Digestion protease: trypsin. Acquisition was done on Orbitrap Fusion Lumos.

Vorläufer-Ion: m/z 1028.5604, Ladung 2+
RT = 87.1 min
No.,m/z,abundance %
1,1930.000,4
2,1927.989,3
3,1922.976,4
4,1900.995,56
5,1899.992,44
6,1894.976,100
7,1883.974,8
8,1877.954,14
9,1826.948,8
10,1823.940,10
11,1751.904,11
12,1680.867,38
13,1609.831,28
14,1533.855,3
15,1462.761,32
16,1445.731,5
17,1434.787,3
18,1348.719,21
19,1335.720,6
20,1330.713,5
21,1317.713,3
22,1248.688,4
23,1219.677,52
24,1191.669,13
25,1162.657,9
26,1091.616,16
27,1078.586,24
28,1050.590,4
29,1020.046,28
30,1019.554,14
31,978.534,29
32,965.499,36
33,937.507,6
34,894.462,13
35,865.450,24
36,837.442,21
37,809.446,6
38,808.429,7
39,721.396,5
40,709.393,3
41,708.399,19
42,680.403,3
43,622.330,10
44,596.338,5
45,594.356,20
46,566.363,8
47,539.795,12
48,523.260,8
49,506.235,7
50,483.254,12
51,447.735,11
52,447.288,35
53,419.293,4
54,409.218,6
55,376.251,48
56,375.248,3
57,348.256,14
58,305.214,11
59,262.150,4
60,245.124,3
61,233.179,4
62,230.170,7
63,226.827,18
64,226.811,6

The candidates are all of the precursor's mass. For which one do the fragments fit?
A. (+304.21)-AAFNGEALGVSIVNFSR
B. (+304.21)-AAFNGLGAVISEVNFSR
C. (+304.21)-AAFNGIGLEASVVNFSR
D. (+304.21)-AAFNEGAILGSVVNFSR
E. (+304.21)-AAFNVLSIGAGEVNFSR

Option: D; peptide: (+304.21)-AAFNEGAILGSVVNFSR. Counting the matched b and y ions gives 20 for A, 14 for B, 18 for C, 28 for D and 14 for E.

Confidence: 99%
Identified fragments: {"y2": 262.150, "y3": 409.218, "y4": 523.260, "y5": 622.330, "y6": 721.396, "y7": 808.429, "y8": 865.450, "y9": 978.534, "y10": 1091.616, "y11": 1162.657, "y12": 1219.677, "y13": 1348.719, "y14": 1462.761, "y15": 1609.831, "y16": 1680.867, "b1": 376.251, "b2": 447.288, "b3": 594.356, "b4": 708.399, "b5": 837.442, "b6": 894.462, "b7": 965.499, "b8": 1078.586, "b9": 1191.669, "b10": 1248.688, "b11": 1335.720, "b12": 1434.787, "b13": 1533.855, "y2-NH3": 245.124, "y4-NH3": 506.235, "y13-H2O": 1330.713, "y14-NH3": 1445.731, "b11-H2O": 1317.713, "a1": 348.256, "a2": 419.293, "a3": 566.363, "a4": 680.403, "a5": 809.446, "a7": 937.507, "a8": 1050.590, "parent-H2O++": 1019.554, "parent-NH3++": 1020.046, "intact tag": 305.214}